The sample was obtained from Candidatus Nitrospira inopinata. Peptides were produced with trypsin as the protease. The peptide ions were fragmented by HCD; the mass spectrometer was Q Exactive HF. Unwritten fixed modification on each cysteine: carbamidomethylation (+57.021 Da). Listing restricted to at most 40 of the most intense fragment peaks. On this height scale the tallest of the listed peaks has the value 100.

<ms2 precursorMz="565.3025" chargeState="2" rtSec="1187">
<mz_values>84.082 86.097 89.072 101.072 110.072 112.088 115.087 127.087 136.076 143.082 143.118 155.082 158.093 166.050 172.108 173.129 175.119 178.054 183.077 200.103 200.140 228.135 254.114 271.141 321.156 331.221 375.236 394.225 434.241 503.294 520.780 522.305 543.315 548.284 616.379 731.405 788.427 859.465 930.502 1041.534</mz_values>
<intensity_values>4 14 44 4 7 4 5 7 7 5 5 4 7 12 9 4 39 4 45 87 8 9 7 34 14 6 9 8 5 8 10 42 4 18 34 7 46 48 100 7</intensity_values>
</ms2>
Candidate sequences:
#1 AQAAGDLQSLR (0.99)
Formula: C46H80N16O17; Calculated mass: 1128.5887 Da; Precursor mass error: +1.5 ppm; Bonds covered: 8 of 10; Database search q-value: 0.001; Species: Candidatus Nitrospira; Precursor neutral mass: 1128.590 Da
Peak annotations: 175.119 is y1, 375.236 is y3, 503.294 is y4, 616.379 is y5, 731.405 is y6, 788.427 is y7, 859.465 is y8, 930.502 is y9, 200.103 is b2, 271.141 is b3, 158.093 is y1-NH3, 1041.534 is y10-NH3, 520.780 is y10-H2O++, 183.077 is b2-NH3, 254.114 is b3-NH3, 172.108 is a2, 115.087 is int(AA-CO), 143.082 is int(AA), 86.097 is imm(L/I), 101.072 is imm(Q), 112.088 is imm(R-NH3)